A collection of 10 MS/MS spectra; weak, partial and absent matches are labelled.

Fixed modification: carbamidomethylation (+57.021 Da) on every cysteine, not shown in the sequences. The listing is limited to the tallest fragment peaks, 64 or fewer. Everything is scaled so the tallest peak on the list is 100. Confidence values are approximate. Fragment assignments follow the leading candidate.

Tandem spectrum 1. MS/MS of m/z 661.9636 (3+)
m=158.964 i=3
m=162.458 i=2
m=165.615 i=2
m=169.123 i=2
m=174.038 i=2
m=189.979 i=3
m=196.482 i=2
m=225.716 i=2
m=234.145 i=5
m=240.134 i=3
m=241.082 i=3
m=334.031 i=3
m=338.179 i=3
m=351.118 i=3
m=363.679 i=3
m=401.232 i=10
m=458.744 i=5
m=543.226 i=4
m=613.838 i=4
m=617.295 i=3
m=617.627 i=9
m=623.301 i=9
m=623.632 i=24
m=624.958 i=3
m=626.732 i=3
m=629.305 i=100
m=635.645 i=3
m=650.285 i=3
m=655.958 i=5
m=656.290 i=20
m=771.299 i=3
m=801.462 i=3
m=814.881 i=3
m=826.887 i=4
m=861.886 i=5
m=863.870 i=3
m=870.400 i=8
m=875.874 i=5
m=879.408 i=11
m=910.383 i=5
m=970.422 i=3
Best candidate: no confident match

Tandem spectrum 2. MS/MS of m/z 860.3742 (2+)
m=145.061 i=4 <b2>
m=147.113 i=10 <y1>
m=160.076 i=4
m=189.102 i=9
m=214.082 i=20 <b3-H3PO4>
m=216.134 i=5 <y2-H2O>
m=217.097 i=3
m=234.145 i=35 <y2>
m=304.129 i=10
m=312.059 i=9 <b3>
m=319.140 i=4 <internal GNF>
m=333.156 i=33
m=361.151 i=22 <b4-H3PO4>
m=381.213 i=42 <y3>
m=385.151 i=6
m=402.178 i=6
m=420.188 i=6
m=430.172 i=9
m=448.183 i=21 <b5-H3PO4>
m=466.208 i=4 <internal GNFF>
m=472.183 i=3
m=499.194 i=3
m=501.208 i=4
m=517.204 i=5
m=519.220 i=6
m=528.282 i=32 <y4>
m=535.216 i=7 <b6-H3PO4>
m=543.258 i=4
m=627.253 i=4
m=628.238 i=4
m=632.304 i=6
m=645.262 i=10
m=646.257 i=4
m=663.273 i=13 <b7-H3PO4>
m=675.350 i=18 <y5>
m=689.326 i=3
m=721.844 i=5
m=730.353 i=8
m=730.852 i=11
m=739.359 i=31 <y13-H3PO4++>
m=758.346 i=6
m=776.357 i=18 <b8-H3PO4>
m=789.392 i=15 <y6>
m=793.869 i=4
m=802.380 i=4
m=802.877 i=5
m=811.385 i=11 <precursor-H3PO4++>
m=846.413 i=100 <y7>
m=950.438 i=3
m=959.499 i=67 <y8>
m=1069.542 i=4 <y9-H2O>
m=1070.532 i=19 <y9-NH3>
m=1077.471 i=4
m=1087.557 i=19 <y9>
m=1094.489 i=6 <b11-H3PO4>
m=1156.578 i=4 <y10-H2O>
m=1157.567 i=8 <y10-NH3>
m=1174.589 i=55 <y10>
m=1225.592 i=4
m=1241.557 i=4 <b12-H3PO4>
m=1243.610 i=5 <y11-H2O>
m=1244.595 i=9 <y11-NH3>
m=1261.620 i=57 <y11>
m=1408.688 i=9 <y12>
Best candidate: SGS(+79.97)FSSQLGNFFFSK (95%)

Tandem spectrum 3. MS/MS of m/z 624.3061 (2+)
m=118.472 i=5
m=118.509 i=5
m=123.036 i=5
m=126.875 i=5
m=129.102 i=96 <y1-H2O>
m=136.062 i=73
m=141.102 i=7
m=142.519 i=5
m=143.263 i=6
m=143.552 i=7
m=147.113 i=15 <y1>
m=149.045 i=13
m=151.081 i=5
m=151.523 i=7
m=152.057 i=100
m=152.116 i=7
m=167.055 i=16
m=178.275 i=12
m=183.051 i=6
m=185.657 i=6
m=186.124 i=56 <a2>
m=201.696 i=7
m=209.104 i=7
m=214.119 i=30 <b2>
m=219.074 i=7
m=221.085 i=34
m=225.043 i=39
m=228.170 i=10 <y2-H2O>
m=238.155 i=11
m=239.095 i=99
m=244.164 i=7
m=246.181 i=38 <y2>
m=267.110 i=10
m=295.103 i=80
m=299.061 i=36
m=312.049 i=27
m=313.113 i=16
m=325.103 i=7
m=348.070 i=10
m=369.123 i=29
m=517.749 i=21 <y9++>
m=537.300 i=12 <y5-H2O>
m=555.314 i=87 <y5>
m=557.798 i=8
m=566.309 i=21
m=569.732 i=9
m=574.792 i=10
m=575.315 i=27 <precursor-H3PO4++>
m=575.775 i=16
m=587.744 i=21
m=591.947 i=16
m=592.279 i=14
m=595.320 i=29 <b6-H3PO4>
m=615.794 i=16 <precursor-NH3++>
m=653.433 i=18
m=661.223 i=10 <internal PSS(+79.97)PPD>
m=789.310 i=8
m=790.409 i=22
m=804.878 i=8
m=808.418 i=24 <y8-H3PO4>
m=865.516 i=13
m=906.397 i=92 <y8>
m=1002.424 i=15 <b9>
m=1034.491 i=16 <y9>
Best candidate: NVKPSS(+79.97)PPDVK (75%) / NVKPS(+79.97)SPPDVK (20%)
The fragments leave the site open.

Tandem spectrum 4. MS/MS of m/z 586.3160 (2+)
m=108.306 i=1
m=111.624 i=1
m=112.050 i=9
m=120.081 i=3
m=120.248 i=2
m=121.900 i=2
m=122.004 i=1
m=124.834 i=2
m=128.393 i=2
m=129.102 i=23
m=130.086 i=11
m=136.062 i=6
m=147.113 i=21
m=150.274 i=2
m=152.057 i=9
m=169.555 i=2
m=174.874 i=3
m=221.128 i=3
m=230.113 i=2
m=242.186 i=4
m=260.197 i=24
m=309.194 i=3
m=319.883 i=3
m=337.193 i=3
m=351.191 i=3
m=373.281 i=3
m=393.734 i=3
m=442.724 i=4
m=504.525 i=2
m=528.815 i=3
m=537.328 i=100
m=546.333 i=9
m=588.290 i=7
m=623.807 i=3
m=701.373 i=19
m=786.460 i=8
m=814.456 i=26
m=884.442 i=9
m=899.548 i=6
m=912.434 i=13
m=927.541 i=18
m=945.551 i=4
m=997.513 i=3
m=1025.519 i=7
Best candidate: unknown

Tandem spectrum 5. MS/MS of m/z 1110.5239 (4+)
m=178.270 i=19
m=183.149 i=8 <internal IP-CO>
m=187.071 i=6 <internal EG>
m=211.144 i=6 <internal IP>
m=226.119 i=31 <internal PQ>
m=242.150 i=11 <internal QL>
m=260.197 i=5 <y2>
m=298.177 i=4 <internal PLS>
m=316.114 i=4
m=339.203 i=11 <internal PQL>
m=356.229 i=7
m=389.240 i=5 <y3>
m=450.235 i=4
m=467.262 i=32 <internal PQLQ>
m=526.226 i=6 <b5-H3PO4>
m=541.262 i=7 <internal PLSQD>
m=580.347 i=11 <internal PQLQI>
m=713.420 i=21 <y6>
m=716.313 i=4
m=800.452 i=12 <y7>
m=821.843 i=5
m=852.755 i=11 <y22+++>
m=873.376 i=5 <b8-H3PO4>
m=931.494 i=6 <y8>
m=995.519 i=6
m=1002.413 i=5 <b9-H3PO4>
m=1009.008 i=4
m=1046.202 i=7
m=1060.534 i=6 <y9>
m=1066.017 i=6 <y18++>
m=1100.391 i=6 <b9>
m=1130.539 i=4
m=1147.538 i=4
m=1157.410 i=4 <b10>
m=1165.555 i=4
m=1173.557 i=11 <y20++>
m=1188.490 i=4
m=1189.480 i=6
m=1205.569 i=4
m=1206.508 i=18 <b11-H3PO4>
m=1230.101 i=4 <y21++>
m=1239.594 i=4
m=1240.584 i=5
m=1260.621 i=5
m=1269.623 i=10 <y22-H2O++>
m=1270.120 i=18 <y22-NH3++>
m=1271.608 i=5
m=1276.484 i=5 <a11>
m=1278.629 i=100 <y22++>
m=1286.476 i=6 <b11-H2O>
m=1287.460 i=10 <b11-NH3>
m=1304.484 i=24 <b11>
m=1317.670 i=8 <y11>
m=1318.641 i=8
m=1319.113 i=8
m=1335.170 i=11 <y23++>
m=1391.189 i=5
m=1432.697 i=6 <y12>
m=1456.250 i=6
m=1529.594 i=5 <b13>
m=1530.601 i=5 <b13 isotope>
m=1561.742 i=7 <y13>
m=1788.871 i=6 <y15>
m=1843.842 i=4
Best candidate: IDNNS(+79.97)PSYEGFPQLQIPLSQDNLNIEDKEEMSPNIEIK (85%) / IDNNSPS(+79.97)YEGFPQLQIPLSQDNLNIEDKEEMSPNIEIK (10%)
The fragments leave the site open.

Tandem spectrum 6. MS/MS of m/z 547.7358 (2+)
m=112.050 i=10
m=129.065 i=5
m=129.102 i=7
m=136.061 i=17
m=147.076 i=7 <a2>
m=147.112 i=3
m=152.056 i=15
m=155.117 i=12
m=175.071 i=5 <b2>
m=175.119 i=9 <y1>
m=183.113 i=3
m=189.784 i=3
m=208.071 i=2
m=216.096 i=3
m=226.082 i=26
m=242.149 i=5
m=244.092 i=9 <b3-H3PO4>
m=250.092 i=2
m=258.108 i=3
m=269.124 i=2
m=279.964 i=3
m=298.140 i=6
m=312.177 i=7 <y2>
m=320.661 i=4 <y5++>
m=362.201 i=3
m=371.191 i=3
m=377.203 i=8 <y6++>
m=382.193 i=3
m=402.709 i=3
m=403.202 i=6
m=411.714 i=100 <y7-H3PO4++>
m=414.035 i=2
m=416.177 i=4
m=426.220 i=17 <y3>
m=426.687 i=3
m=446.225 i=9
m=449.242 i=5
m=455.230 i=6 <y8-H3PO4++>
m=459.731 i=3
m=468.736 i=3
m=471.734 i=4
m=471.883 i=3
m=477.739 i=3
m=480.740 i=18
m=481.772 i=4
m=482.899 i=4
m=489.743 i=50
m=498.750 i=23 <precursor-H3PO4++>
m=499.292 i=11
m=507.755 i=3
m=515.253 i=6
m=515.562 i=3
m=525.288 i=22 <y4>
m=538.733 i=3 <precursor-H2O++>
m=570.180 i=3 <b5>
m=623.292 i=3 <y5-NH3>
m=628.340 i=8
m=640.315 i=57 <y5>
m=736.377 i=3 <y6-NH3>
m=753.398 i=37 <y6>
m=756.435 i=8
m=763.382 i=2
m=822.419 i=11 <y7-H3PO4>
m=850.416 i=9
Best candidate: SSS(+79.97)IDVNHR (99%)

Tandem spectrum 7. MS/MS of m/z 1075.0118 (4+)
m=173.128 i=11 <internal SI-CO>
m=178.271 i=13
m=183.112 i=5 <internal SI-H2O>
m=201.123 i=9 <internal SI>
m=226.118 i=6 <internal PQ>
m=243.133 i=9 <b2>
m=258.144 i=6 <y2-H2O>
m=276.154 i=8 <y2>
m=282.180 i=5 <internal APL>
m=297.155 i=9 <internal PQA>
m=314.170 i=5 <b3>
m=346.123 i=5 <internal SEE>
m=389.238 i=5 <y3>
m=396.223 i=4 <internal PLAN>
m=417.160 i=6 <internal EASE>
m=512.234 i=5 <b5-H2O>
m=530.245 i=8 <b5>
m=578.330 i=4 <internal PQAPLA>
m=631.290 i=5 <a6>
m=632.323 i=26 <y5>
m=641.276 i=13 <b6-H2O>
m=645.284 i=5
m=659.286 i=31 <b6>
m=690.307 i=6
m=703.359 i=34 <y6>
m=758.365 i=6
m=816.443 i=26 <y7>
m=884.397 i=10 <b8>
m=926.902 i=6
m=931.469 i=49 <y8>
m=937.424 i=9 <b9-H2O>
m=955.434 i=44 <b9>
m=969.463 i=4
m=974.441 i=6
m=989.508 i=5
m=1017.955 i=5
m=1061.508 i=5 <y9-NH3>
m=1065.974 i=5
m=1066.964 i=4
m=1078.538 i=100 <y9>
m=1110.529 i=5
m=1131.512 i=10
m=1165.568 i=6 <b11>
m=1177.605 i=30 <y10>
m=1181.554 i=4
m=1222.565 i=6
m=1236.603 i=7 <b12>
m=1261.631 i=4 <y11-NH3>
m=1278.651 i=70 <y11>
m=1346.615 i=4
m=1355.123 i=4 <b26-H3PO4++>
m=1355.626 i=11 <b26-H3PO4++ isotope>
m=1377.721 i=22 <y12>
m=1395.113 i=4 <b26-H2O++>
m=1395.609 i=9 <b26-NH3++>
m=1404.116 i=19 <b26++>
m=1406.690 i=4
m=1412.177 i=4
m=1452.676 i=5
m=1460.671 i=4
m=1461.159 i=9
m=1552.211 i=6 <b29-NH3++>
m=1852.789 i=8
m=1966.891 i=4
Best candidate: LEASEEPQAPLANTS(+79.97)ETNSIKGDTENIVTVFDLANEIEK (30%) / LEASEEPQAPLANTSETNS(+79.97)IKGDTENIVTVFDLANEIEK (30%) / LEASEEPQAPLANTSET(+79.97)NSIKGDTENIVTVFDLANEIEK (15%) / LEASEEPQAPLANT(+79.97)SETNSIKGDTENIVTVFDLANEIEK (15%)
The fragments leave the site open.

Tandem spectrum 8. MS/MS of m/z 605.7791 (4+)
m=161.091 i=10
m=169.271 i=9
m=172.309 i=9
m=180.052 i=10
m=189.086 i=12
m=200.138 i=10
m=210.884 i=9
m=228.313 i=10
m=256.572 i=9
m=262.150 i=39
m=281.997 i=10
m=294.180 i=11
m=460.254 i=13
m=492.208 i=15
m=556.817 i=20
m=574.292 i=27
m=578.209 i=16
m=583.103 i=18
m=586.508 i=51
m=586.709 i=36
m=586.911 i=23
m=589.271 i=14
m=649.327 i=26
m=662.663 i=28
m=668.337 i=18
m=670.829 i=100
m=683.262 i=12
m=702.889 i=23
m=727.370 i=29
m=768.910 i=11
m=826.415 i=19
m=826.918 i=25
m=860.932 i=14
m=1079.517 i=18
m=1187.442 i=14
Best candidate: no reliable match

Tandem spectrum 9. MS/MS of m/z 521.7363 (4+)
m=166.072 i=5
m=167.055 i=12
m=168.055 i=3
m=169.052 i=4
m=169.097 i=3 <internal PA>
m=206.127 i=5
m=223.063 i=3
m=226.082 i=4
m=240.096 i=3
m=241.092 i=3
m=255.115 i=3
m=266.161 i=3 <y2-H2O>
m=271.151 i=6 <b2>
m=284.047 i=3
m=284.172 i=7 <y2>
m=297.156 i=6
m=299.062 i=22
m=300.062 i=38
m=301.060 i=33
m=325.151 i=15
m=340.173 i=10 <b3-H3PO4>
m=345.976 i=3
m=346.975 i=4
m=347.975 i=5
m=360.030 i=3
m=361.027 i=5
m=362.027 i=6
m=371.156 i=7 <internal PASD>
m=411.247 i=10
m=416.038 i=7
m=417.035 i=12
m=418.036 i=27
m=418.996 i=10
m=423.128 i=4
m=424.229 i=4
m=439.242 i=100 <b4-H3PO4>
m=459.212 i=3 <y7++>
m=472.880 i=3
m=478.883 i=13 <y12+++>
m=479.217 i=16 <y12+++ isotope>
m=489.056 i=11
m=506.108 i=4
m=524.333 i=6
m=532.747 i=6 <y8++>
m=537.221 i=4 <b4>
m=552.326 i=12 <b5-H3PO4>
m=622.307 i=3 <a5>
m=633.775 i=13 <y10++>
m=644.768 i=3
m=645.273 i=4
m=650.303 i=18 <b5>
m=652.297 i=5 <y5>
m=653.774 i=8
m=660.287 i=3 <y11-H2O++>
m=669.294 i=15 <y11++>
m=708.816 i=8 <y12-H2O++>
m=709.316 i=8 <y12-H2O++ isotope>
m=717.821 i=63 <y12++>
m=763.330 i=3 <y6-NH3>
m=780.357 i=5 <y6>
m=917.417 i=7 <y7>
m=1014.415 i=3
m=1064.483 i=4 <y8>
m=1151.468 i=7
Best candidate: RNS(+79.97)VLPASDFHQCAHHK (99%)

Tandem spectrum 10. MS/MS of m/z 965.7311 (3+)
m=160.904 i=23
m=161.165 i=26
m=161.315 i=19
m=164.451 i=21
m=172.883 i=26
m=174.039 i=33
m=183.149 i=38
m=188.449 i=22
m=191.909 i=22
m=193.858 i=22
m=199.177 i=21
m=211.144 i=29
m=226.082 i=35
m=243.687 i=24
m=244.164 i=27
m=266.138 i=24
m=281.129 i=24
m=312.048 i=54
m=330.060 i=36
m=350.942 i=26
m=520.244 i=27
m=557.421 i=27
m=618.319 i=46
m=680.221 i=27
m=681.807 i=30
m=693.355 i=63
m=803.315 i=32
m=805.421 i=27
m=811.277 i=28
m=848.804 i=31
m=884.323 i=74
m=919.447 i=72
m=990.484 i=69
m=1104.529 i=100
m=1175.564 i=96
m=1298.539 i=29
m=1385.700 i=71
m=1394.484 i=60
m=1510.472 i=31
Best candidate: not identified

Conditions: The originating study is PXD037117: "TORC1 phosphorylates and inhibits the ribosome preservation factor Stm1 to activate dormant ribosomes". Species in the dataset: Saccharomyces cerevisiae and Homo sapiens. The study asks how TORC1 controls dormant ribosomes held by the preservation factor Stm1 under rapamycin or nitrogen starvation, and whether TORC1 phosphorylates Stm1 on re-feeding; the mammalian ortholog SERBP1 is also studied. The data come from Orbitrap Fusion Lumos.